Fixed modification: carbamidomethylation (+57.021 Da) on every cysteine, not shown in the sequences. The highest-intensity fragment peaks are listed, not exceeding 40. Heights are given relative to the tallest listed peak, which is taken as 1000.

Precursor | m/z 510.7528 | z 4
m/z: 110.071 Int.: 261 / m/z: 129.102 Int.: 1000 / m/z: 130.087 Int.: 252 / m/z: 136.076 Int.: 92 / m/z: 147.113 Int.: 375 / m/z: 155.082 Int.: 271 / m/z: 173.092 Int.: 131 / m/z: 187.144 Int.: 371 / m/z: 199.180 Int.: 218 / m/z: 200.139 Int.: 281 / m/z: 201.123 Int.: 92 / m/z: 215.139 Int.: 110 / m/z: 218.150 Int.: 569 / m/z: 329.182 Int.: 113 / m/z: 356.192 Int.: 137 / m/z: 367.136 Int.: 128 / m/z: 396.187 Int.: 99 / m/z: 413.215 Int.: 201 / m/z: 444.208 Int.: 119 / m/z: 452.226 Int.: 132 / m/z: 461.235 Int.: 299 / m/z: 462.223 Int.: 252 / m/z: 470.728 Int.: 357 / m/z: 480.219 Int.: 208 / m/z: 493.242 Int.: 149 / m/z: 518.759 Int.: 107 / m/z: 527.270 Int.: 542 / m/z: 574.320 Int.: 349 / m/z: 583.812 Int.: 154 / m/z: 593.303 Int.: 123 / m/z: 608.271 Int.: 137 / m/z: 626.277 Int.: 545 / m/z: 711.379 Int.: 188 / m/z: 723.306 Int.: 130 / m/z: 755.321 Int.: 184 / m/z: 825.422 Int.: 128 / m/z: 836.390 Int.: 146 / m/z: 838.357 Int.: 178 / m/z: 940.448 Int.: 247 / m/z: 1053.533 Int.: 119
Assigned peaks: y1-H2O at 129.10 | y2 at 218.15 | b6-H2O at 626.28 | y9²⁺ at 527.27 | y1 at 147.11 | TL-CO internal at 187.14 | y8²⁺ at 470.73 | y5 at 574.32 | y4 at 461.24 | y2-H2O at 200.14 | imm. H at 110.07 | y1-NH3 at 130.09 | y8 at 940.45 | LDNH internal at 480.22 | y7²⁺ at 413.22 | y6 at 711.38 | b7-H2O at 755.32 | y10²⁺ at 583.81 | y6²⁺ at 356.19 | a2 at 173.09 | y7 at 825.42 | DNH internal at 367.14 | y9 at 1053.53 | y4-NH3 at 444.21 | y3-H2O at 329.18 | TL internal at 215.14 | y9-NH3²⁺ at 518.76 | y2-NH3 at 201.12
Potential peptides:
#1 EAAKEDETLLDNHLNEAK, almost certain
Modified residues: none; Chemical formula: C85H138N24O34; Theoretical neutral mass: 2038.9807 Da; Share of listed intensity explained: 80%; Bond coverage: 9 of 17; Neutral mass: 2038.982 Da

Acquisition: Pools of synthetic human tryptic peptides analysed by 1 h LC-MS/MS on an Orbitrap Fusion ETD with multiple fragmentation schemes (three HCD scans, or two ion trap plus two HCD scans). The sample: run type: standard. How were the ions fragmented? By HCD. Material: synthetic peptides.